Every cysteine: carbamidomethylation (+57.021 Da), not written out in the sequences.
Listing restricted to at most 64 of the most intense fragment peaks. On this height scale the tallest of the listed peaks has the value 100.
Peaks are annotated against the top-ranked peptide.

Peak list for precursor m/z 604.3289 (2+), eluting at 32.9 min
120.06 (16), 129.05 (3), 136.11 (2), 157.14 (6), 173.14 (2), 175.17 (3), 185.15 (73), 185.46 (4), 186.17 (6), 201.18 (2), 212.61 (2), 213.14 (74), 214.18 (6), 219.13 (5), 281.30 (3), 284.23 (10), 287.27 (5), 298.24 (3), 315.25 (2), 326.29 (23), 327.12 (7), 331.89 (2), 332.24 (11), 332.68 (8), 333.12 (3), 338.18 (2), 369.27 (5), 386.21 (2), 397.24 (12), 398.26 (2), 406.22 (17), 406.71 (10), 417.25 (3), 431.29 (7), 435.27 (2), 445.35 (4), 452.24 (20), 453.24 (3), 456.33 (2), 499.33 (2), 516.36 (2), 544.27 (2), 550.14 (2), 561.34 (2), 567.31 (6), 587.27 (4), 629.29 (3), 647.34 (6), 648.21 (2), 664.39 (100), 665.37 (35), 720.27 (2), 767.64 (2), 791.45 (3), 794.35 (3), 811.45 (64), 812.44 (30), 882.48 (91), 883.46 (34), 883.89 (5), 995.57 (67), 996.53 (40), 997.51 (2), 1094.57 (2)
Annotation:
imm F	120.06
imm Y	136.11
y1-H2O	157.14
y1	175.17
a2	185.15
b2	213.14
a3	298.24
b3	326.29
y5²⁺	332.68
y2	338.18
a4	369.27
b4	397.24
b4 13C	398.26
y6²⁺	406.22
y3-NH3	435.27
y3	452.24
y3 13C	453.24
a5	516.36
y4	567.31
y5-NH3	647.34
y5-NH3 13C	648.21
y5	664.39
y5 13C	665.37
y6-NH3	794.35
y6	811.45
y6 13C	812.44
y7	882.48
y7 13C	883.46
y8	995.57
y8 13C	996.53
y9	1094.57
ID: LVIAFPDNYR
Confidence in the match: high
Other candidates: n/a
Modified residues: none
Chemical formula: C57H86N14O15
Explained intensity: 85%
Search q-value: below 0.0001
Organism: Nitrosopumilus maritimus
Residues the ladder does not order: none

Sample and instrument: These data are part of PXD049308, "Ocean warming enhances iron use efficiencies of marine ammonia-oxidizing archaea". The sample analysed here came from Nitrosopumilus maritimus SCM1. Recorded for this sample: strain: SCM1; material: whole cells; medium: trace metal clean medium with 1 mM ammonia. The protease used was trypsin. Instrument = Orbitrap Fusion. Low-resolution MS/MS; allow 0.5 m/z on fragment masses.